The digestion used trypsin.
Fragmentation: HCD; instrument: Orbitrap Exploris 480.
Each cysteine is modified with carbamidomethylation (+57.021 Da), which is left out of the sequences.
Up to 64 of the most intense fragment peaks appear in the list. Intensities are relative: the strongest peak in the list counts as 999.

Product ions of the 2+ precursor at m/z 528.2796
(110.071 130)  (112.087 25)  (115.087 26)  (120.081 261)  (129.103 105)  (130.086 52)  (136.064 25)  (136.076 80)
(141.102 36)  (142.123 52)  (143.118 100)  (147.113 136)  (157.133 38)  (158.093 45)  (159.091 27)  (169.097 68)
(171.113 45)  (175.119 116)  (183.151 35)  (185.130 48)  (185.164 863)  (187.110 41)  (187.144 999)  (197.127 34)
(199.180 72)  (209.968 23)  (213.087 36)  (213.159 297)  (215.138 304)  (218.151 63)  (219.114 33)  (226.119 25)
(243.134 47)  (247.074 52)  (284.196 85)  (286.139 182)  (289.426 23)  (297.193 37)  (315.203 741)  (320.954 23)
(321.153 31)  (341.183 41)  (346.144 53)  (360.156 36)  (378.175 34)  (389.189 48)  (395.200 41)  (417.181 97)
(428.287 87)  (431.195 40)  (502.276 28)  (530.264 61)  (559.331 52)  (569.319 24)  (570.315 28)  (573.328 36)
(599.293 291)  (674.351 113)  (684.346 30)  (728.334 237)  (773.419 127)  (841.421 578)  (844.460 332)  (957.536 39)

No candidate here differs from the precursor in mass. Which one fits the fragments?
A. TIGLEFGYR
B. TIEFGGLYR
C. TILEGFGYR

Option C. How many b and y ions match? 4 for A, 3 for B and 6 for C.

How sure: 0.99
Explained peaks: 175.119 y1 | 395.200 y3 | 599.293 y5 | 728.334 y6 | 841.421 y7 | 215.138 b2 | 158.093 y1-17 | 321.153 y2-17 | 378.175 y3-17 | 197.127 b2-18 | 187.144 a2 | 112.087 Imm-R-17 | 120.081 Imm-F | 136.076 Imm-Y
Probably mixed in: VIAVDMLPAK/2 at m/z 528.81, with 147.113 y1 | 213.159 b2 | 218.151 y2 | 284.196 b3 | 315.203 y3 | 428.287 y4 | 674.351 y6 | 773.419 y7 | 844.460 y8 | 957.536 y9